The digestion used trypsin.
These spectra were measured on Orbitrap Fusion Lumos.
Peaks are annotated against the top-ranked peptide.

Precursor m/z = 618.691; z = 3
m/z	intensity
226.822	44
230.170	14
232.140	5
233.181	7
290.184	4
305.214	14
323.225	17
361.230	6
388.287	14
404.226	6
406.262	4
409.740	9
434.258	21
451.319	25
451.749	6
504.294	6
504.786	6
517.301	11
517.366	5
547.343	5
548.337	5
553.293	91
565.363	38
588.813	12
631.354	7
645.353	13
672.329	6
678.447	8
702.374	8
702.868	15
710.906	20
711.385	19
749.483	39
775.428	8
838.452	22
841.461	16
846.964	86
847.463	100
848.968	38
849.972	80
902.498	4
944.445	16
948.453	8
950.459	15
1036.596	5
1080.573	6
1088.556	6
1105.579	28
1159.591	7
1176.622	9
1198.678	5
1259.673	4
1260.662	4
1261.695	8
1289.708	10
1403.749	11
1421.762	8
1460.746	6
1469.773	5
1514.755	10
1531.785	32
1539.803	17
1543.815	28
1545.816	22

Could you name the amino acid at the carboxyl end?
Lysine, written K.

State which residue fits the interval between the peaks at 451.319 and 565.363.
The peaks are 114.044 apart, matching asparagine (N) with residue mass 114.043.

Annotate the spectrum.
451.32: y1 +K[TMTpro], 565.36: y2 +N, 678.45: y3 +L, 749.48: y4 +A, 1036.60: y7 +TAD, 710.91: y10(2+) +IRD, 434.26: b1 +[TMTpro]-E, 547.34: b2 +I, 409.74: b4(2+) +RD, 1105.58: b7 +TAD, 553.29: b7(2+), 1176.62: b8 +A, 588.81: b8(2+), 1289.71: b9 +L, 645.35: b9(2+), 1403.75: b10 +N, 702.37: b10(2+), 548.34: y2-NH3, 902.50: b5-NH3, 451.75: b5-NH3(2+), 1088.56: b7-NH3, 1159.59: b8-NH3, 406.26: a1, 305.21: intact tag

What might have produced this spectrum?
[TMTpro]-EIRDTADALNK[TMTpro]
Conf.: 99%